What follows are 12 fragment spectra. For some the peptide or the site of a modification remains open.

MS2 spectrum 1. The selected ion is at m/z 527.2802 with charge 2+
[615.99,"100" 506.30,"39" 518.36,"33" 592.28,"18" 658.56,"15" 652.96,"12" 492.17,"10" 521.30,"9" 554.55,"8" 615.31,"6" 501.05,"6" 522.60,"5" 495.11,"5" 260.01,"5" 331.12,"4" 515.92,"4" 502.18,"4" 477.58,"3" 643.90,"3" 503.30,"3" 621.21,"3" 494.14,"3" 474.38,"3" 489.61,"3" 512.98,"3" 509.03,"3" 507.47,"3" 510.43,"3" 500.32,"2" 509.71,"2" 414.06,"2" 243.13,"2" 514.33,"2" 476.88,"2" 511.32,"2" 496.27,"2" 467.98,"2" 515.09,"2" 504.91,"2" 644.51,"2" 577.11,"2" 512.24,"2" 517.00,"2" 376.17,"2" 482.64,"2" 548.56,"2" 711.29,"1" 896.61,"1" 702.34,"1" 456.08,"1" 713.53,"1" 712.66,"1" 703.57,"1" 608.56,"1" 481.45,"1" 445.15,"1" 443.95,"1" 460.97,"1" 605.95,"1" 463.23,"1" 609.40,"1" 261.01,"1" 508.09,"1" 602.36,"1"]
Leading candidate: unassigned

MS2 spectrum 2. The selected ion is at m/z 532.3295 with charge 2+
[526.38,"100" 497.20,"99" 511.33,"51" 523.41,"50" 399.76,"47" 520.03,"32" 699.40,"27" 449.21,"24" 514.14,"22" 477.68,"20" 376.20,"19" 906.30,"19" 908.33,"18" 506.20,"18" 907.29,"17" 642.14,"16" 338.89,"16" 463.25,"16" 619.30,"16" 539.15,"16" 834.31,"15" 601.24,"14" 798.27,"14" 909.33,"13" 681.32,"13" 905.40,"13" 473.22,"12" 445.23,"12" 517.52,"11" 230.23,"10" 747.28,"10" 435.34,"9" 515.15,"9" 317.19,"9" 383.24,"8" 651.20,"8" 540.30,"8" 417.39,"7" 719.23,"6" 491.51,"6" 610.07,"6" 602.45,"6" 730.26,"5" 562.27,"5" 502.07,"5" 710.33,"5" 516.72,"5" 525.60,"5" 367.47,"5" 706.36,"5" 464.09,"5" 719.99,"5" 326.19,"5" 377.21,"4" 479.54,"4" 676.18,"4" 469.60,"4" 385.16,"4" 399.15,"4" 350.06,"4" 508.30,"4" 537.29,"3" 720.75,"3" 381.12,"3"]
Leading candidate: no confident match

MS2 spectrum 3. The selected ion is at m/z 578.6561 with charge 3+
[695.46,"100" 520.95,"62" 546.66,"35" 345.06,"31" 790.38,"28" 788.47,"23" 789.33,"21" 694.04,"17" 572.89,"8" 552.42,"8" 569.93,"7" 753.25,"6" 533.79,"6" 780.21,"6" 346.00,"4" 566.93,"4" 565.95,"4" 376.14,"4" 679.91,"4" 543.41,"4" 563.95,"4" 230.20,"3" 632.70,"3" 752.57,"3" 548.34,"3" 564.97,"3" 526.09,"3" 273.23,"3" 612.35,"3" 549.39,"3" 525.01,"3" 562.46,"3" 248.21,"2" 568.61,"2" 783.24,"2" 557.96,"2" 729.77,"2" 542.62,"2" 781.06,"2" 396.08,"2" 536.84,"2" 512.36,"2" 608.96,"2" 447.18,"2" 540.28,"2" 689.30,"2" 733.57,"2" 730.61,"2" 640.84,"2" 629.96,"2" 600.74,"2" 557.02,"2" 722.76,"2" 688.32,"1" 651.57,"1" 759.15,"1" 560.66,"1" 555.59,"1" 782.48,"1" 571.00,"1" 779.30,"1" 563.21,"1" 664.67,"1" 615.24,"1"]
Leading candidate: no peptide assigned

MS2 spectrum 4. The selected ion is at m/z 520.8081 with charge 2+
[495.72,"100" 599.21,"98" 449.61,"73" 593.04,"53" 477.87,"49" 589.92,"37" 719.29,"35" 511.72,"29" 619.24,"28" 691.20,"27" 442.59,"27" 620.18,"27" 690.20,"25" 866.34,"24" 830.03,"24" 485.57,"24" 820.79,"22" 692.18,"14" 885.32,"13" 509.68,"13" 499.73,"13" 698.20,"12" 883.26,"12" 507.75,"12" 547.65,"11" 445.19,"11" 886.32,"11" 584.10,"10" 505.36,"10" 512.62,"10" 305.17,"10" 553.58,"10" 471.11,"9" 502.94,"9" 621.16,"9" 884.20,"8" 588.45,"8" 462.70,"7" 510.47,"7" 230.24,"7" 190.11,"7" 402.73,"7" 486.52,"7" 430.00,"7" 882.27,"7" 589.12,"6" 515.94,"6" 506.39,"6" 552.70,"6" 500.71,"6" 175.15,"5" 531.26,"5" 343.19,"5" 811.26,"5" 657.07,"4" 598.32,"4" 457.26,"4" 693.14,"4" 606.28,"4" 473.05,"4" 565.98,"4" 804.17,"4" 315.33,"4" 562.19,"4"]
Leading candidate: no peptide assigned

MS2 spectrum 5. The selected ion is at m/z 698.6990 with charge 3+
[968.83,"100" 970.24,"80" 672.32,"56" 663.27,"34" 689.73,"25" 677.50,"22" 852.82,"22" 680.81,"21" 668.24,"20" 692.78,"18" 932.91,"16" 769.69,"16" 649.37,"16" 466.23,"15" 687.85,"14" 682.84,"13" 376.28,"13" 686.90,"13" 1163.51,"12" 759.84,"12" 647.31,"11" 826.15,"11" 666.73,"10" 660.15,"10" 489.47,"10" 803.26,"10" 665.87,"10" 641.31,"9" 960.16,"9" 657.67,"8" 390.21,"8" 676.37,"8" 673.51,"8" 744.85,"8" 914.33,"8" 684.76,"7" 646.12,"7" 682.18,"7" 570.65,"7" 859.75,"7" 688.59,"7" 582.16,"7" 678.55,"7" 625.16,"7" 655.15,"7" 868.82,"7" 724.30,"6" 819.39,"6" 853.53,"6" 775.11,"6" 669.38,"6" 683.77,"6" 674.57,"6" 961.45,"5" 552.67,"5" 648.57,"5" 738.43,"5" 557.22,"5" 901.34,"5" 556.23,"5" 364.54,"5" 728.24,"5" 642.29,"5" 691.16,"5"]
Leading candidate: (+229.16)-C(+57.02)WAQRPSC(+57.02)GLC(+57.02)LK(+229.16)
Reliability: 99%
Labelled peaks: 376.28: y1, 489.47: y2, 649.37: y3, 819.39: y5, 1163.51: y8, 724.30: y10 2+, 759.84: y11 2+, 852.82: y12 2+, 390.21: b1, 647.31: b3, 466.23: b5 2+, 666.73: b9 2+, 803.26: b11 2+, 692.78: p-H2O 3+

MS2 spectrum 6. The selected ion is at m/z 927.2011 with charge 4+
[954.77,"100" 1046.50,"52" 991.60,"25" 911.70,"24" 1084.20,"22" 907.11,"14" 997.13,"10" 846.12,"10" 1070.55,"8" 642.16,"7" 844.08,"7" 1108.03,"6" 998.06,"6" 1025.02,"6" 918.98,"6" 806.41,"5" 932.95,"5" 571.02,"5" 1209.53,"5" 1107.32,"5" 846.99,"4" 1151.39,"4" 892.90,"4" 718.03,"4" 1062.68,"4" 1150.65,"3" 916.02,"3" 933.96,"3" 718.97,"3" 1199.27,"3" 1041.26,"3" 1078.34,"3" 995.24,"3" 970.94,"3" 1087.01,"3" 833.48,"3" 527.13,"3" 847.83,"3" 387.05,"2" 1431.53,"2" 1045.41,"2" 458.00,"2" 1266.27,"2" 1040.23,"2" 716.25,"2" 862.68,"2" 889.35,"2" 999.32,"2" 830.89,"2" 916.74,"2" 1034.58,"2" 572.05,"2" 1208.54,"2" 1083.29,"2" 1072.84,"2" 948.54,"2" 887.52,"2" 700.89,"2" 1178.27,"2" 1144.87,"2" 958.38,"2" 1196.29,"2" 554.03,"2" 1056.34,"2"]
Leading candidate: none found

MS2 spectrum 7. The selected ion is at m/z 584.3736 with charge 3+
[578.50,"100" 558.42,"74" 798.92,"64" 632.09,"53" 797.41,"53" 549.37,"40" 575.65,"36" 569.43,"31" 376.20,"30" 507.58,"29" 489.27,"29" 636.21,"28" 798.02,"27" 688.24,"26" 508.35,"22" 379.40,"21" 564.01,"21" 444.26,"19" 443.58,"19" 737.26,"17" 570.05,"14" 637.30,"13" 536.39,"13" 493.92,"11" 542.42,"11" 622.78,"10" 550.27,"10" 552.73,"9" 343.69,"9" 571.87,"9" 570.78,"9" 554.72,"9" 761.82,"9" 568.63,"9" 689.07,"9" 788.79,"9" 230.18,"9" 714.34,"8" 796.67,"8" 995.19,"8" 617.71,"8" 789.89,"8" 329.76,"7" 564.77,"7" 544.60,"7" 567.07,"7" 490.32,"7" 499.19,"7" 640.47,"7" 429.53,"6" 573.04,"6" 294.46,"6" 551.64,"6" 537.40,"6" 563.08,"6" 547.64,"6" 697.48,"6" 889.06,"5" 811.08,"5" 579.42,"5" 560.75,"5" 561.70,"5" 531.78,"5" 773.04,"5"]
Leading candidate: (+229.16)-K(+229.16)VAEQTFIK(+229.16)
Reliability: 95%
Labelled peaks: 376.20: y1, 489.27: y2, 636.21: y3, 737.26: y4, 343.69: b2 2+, 379.40: b3 2+, 444.26: b4 2+, 507.58: b5 2+, 558.42: b6 2+, 632.09: b7 2+, 688.24: b8 2+, 549.37: b6-H2O 2+, 622.78: b7-H2O 2+, 578.50: p-H2O 3+, 490.32: y2 iso1, 637.30: y3 iso1

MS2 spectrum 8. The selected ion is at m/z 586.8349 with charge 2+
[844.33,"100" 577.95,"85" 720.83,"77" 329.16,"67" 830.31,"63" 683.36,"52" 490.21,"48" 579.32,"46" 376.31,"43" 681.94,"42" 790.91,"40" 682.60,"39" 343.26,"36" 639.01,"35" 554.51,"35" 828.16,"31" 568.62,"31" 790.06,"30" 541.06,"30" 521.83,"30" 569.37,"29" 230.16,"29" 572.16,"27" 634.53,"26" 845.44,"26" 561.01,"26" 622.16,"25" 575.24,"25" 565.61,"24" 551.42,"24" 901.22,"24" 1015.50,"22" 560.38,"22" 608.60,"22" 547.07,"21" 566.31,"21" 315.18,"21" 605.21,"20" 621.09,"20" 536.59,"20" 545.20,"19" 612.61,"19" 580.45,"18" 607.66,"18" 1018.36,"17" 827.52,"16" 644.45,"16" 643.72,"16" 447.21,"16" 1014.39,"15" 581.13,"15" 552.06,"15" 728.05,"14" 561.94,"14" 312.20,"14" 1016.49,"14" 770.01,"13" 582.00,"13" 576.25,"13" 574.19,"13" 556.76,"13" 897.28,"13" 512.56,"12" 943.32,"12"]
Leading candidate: (+229.16)-IFPQEGPR
Reliability: 40%
Labelled peaks: 329.16: y3, 683.36: y6, 830.31: y7, 343.26: b1, 490.21: b2, 844.33: b5, 312.20: y3-NH3, 315.18: a1, 577.95: p-H2O 2+, 845.44: b5 iso1

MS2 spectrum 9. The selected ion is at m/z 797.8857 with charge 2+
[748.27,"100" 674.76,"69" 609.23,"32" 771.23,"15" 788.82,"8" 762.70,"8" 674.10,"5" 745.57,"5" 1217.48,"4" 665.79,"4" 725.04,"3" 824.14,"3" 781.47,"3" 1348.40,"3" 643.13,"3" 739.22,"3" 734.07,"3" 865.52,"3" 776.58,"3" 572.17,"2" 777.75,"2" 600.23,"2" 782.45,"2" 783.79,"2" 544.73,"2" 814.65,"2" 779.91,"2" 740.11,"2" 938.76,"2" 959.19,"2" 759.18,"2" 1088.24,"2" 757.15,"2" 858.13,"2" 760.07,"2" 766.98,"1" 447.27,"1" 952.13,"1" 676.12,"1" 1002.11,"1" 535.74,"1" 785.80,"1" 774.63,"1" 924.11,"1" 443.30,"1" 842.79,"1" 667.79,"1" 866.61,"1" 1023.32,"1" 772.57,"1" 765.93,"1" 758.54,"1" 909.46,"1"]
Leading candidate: no reliable match

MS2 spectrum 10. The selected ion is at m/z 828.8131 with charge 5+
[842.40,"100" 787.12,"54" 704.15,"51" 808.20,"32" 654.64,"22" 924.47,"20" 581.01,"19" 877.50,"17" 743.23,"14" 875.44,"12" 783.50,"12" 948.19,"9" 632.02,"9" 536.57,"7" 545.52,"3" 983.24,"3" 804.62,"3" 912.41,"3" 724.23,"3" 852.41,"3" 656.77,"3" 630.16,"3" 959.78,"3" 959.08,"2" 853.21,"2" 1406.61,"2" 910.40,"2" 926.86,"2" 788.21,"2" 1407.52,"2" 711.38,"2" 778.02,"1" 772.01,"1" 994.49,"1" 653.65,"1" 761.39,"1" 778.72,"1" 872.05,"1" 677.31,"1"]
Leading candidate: unassigned

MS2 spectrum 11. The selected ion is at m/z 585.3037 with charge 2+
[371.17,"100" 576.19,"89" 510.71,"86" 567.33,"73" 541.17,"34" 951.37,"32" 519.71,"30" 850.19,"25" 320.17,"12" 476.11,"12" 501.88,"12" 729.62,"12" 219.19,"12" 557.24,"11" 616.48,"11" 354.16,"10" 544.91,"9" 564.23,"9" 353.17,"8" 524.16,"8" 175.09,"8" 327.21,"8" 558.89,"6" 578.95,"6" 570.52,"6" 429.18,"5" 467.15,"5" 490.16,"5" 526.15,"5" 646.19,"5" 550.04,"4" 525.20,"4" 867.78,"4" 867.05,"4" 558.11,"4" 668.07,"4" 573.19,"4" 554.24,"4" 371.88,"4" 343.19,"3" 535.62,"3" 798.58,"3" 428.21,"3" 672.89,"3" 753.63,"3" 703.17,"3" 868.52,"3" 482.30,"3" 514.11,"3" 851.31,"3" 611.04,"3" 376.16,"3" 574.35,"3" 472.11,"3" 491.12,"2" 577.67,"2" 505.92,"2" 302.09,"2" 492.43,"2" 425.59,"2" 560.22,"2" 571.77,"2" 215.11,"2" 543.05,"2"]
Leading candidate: no reliable match

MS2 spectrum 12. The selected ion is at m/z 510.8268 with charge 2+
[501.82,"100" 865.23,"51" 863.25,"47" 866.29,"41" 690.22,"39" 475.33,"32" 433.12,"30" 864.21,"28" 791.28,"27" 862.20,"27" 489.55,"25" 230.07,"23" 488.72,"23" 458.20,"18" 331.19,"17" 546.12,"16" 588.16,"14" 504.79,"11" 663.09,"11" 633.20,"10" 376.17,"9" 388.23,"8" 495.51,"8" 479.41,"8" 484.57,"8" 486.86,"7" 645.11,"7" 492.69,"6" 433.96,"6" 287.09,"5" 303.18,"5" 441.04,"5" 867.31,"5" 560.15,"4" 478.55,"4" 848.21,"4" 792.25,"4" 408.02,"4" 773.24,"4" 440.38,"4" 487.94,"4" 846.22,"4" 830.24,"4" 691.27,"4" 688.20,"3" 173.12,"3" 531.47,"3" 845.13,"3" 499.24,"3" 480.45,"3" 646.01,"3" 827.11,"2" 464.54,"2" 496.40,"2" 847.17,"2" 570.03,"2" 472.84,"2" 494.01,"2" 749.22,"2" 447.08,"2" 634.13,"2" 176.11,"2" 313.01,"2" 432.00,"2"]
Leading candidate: unassigned

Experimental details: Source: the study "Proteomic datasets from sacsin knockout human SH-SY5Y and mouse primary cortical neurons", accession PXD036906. Derived from Mus musculus. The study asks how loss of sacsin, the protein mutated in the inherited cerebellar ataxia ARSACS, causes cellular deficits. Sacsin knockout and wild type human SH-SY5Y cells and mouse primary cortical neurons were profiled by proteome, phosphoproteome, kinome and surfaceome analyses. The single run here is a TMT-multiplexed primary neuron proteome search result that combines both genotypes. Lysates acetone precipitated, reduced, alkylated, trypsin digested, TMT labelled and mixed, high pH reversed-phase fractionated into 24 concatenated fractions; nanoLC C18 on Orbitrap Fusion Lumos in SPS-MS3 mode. Protein digestion was performed with trypsin. The fragmentation method was CID. Fragment m/z values are accurate only to about 0.5.